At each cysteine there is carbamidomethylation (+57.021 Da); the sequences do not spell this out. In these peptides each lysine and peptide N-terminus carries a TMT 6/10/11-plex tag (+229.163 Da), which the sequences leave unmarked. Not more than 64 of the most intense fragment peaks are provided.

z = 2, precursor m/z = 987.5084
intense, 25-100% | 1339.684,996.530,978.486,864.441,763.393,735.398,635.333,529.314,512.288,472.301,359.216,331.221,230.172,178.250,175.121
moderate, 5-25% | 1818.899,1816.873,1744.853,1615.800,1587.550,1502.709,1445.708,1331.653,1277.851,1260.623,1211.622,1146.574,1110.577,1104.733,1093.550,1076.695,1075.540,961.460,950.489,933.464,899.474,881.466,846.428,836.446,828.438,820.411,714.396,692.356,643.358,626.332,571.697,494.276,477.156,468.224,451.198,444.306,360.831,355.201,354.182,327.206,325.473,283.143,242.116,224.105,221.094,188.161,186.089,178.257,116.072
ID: ELM[+31.9898]GATNPANANPGSIR
Estimated probability: 90%
PTMs: dioxidation on M3 | Calculated monoisotopic mass: 1972.9839 Da | Mass error: +9.3 ppm | Source protein: Nucleoside diphosphate kinase (ndk, B8FZD1) | Location: 86-102 | Protein's organism: Desulfitobacterium hafniense | Neutral mass: 1973.002 Da | Residues the ladder does not order: P13-I16
Peaks accounted for:
175.121,y1
186.089,internal AN
224.105,internal PGS-H2O
230.172,intact tag
242.116,internal PGS
283.143,internal NPA
331.221,a1
354.182,internal PANA
355.201,internal PGSI
359.216,b1
444.306,a2
468.224,internal PANAN
472.301,b2
512.288,y5-NH3
529.314,y5
626.332,y6-NH3
635.333,b3
643.358,y6
692.356,b4
714.396,y7
735.398,a5
763.393,b5
828.438,y8
836.446,a6
846.428,b6-H2O
864.441,b6
881.466,y9-H2O
899.474,y9
950.489,a7
961.460,b7-NH3
978.486,b7
996.530,y10
1075.540,b8
1093.550,y11-NH3
1110.577,y11
1146.574,b9
1211.622,y12
1260.623,b10
1331.653,b11
1339.684,y14
1445.708,b12
1502.709,y15
1615.800,y16

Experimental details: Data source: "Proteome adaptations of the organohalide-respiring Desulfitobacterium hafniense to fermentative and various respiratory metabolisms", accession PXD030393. Species of origin: Desulfitobacterium hafniense DCB-2. Recorded for this sample: strain: DCB-2; material: cells; extract: OFF-Gel peptide fraction; fraction: 06. Peptides were generated by digestion with trypsin. Fragmentation was carried out by HCD, with Orbitrap Fusion Lumos as the instrument.